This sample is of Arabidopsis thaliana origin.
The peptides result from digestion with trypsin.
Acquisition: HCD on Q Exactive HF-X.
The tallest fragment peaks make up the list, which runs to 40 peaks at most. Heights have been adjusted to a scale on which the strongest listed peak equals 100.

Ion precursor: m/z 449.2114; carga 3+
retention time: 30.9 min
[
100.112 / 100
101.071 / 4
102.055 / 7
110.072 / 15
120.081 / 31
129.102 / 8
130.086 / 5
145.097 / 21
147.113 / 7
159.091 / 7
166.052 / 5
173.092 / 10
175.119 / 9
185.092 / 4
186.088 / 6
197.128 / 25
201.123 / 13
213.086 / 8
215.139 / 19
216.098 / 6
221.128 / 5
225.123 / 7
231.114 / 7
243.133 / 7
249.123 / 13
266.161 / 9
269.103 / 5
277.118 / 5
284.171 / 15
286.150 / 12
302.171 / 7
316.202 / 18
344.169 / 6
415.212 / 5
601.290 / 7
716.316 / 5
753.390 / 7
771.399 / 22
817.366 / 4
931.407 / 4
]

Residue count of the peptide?
A total of 11 residues.

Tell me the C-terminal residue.
Lysine (K)

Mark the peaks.
a2+ (215.139) | H immonium (110.072) | y2+ (284.171) | y2-H2O+ (266.161) | y1-H2O+ (129.102) | W immonium (159.091) | b2+ (243.133) | E immonium (102.055) | b2-H2O+ (225.123) | y1+ (147.113) | y4+ (601.290) | b4+ (415.212) | y1-NH3+ (130.086) | y5+ (716.316) | y6+ (817.366) | b8+ (931.407)

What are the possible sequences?
LETANTDWMHK
Certainty: 99%